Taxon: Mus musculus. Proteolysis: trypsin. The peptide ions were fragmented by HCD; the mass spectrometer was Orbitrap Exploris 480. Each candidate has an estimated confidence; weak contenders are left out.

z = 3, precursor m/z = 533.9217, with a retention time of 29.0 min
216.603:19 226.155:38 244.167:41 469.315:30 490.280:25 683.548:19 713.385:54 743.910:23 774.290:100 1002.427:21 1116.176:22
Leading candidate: EEREDDIDEPKPK
Confidence in the match: 0.90
Elemental formula: C66H106N18O28 | Theoretical neutral mass: 1598.7424 Da | Matched intensity: 67% | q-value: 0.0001 | From protein: Cell division cycle and apoptosis regulator protein 1 (Ccar1, Q8CH18) | Location: 813-825 | Species: Mus musculus
Interpreted peaks: 226.155 = y2-H2O, 244.167 = y2, 469.315 = y4, 713.385 = y6, 774.290 = b6